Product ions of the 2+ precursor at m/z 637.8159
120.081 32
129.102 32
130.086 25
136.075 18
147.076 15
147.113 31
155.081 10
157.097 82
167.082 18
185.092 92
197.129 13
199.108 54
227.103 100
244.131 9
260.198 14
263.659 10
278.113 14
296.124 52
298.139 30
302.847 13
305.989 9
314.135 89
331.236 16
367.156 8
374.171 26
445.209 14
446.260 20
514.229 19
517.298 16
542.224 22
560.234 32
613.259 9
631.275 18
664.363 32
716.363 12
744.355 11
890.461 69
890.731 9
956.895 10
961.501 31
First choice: SPEAPEFADALK
Chance of being right: 99%
Lower-ranked matches: none found
Error: -1.4 ppm | Cleavages seen: 9 of 11 | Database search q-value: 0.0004 | Measured neutral mass: 1273.617 Da | Order not shown by the fragments: S1-P2, P5-E6
Ions assigned:
ion	m/z
imm F	120.081
y_1-18	129.102
y_1-17	130.086
y_1	147.113
a_2	157.097
b_2-18	167.082
b_2	185.092
internal-PE-28	199.108
internal-PE	227.103
y_2	260.198
b_3-18	296.124
internal-PEA	298.139
b_3	314.135
y_3	331.236
b_4-18	367.156
internal-PEF	374.171
internal-APEF	445.209
y_4	446.260
y_5	517.298
internal-PEFAD	560.234
internal-PEFADA	631.275
y_6	664.363
y_8	890.461
y_9	961.501

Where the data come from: Conditions of this sample: material: conidial surface peptides (trypsin shaving); medium: potato dextrose agar. The peptides come from proteins digested with trypsin. Instrument: Q Exactive HF.